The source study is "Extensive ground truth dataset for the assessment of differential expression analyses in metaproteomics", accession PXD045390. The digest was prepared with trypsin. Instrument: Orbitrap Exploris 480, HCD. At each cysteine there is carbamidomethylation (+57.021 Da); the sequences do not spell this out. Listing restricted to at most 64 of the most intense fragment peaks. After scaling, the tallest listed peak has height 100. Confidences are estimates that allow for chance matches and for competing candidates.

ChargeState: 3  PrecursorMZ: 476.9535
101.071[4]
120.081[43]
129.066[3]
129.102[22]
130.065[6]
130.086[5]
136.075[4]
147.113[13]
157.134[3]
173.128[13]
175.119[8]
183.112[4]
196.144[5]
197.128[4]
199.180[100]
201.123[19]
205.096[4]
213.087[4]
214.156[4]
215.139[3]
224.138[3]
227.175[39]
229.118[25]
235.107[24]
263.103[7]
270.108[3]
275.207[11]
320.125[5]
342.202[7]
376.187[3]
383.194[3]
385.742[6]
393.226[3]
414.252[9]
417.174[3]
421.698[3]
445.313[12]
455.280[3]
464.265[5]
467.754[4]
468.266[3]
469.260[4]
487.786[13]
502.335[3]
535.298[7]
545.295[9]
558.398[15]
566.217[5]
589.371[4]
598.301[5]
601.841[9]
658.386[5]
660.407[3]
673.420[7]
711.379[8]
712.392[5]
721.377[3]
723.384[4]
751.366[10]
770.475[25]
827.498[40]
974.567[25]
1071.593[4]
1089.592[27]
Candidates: {"LLIDFGPDIGIKK": "99%"}
Monoisotopic mass: 1427.8388 Da
Intensity explained: 78%
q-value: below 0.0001
Order taken from the database: G10-I11
Labelled peaks: immonium F (120.081); y1-H2O+ (129.102); y1-NH3+ (130.086); y1+ (147.113); a2+ (199.180); internal ID-CO (201.123); internal FG (205.096); internal PD (213.087); b2+ (227.175); internal ID (229.118); internal DF-CO (235.107); internal DF (263.103); internal GPD (270.108); y2+ (275.207); internal DFG (320.125); internal LID (342.202); internal IDF (376.187); internal GPDI (383.194); y7++ (385.742); y8++ (414.252); internal DFGP (417.174); y4+ (445.313); y9++ (487.786); y10++ (545.295); y5+ (558.398); y11++ (601.841); y12++ (658.386); y6+ (673.420); y7+ (770.475); y8+ (827.498); y9+ (974.567); y10+ (1089.592)